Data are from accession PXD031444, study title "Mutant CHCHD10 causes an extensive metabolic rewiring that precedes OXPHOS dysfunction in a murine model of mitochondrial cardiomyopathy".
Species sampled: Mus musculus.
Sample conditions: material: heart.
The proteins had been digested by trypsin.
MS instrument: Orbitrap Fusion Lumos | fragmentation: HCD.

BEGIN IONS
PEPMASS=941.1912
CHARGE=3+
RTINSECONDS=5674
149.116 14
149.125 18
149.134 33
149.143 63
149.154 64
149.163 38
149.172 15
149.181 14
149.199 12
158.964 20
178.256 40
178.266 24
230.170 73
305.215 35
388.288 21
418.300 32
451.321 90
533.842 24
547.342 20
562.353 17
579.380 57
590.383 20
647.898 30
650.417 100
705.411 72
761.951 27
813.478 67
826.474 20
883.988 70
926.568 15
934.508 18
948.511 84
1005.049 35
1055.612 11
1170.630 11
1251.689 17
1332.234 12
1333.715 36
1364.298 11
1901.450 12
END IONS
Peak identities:
mz,ion
451.321,y1 +K[+304.2071]
579.380,y2 +Q
650.417,y3 +A
813.478,y4 +Y
926.568,y5 +L
1055.612,y6 +E
1170.630,y7 +D
418.300,b1 +[+304.2071]-L
547.342,b2 +E
533.842,b4++ +K[+304.2071]S
590.383,b5++ +I
647.898,b6++ +D
705.411,b7++ +D
761.951,b8++ +L
826.474,b9++ +E
883.988,b10++ +D
948.511,b11++ +E
1005.049,b12++ +L
562.353,y2-NH3
305.215,intact tag
Best hit: [+304.2071]-LEK[+304.2071]SIDDLEDELYAQK[+304.2071] - confident, 99%
Modifications: a TMTpro tag on the N-terminus, a TMTpro tag on K3 and a TMTpro tag on K16
Calculated monoisotopic mass: 2820.5578 Da
Mass error: -2.1 ppm
Intensity explained: 60%
Source protein: Tropomyosin alpha-1 chain (Tpm1, P58771)
Residues: 249-264
Taxon: Mus musculus
Measured neutral mass: 2820.552 Da
Stretches of unproven order: K3-S4